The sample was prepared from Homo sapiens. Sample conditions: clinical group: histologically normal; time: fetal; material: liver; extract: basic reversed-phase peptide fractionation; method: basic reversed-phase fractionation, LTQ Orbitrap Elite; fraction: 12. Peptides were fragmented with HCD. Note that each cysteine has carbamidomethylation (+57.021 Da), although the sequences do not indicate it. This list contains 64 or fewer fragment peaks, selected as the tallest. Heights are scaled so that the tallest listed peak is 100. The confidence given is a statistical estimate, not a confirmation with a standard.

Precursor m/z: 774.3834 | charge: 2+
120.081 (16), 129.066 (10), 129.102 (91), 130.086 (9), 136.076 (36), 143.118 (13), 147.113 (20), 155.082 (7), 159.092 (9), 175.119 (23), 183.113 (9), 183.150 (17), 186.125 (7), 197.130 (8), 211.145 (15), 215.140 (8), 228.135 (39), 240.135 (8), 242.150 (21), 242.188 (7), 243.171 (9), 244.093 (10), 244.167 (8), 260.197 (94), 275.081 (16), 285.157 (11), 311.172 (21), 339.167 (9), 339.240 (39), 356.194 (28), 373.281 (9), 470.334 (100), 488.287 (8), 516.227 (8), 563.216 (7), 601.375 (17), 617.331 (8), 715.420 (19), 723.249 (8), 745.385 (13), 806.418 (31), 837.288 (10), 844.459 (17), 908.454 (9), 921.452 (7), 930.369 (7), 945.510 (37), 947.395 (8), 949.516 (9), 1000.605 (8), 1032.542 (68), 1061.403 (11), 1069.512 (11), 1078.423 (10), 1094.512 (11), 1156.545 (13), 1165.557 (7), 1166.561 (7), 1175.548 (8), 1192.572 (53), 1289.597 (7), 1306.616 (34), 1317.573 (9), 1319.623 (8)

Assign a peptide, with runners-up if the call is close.
#1 AGLNCSTENMPIKI, confident, 99%

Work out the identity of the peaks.
470.334 [y4]; 260.197 [y2]; 1032.542 [y9]; 1192.572 [y10]; 228.135 [int. LN]; 339.240 [int. PIK]; 945.510 [y8]; 1306.616 [y11]; 356.194 [b4]; 242.150 [b3]; 715.420 [y6]; 844.459 [y7]; 183.150 [int. PI-28]; 601.375 [y5]; 275.081 [int. NC]; 211.145 [int. PI]; 285.157 [int. GLN]; 1061.403 [b10-17]; 129.066 [b2]; 1078.423 [b10]; 244.093 [int. EN]; 373.281 [y3]; 243.171 [y2-17]; 339.167 [b4-17]; 516.227 [b5]; 1175.548 [y10-17]; 947.395 [b9]; 930.369 [b9-17]; 242.188 [y2-18]; 1289.597 [y11-17]

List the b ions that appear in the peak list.
b2, b3, b4, b5, b9 and b10.

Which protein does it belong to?
Eukaryotic translation initiation factor 2 subunit 1 (EIF2S1, P05198), residues 214 to 227.